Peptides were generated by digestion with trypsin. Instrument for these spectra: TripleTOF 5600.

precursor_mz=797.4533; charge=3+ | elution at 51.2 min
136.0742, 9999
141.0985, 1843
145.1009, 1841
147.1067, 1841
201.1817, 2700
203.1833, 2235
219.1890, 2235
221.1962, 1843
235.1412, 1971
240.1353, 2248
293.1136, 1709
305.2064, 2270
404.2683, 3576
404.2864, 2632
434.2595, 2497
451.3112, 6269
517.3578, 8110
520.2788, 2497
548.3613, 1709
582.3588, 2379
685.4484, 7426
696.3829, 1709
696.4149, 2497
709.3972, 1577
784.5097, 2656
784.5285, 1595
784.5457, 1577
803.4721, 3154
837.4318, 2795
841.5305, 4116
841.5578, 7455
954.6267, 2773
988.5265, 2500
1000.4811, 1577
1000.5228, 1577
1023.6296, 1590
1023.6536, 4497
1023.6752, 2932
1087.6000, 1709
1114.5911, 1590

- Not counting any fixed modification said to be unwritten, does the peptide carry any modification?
  Yes, an iTRAQ 8-plex tag on the N-terminus and an iTRAQ 8-plex tag on K16.

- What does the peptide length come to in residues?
  16 residues.

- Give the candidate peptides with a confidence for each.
  [iTRAQ8plex]-VLPAVGISYVVYENMK[iTRAQ8plex]
Reliability: 99%
Close rivals: n/a

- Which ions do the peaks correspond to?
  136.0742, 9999 [imm. Y]
141.0985, 1843 [?]
145.1009, 1841 [?]
147.1067, 1841 [?]
201.1817, 2700 [?]
203.1833, 2235 [?]
219.1890, 2235 [?]
221.1962, 1843 [?]
235.1412, 1971 [?]
240.1353, 2248 [?]
293.1136, 1709 [internal-YE]
305.2064, 2270 [?]
404.2683, 3576 [?]
404.2864, 2632 [b1]
434.2595, 2497 [?]
451.3112, 6269 [y1]
517.3578, 8110 [b2]
520.2788, 2497 [?]
548.3613, 1709 [?]
582.3588, 2379 [y2]
685.4484, 7426 [b4]
696.3829, 1709 [?]
696.4149, 2497 [y3]
709.3972, 1577 [?]
784.5097, 2656 [?]
784.5285, 1595 [b5]
784.5457, 1577 [?]
803.4721, 3154 [?]
837.4318, 2795 [?]
841.5305, 4116 [?]
841.5578, 7455 [b6]
954.6267, 2773 [b7]
988.5265, 2500 [y5]
1000.4811, 1577 [?]
1000.5228, 1577 [?]
1023.6296, 1590 [?]
1023.6536, 4497 [b8-H2O]
1023.6752, 2932 [?]
1087.6000, 1709 [?]
1114.5911, 1590 [?]

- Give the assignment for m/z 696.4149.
  What appears at m/z 696.4149 is y3, namely the last 3 residues (NMK), charge 1+.

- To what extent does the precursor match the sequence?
  Against the calculated m/z of 797.4586, the error is -6.7 ppm.

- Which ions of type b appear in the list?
  b1, b2, b4, b5, b6 and b7.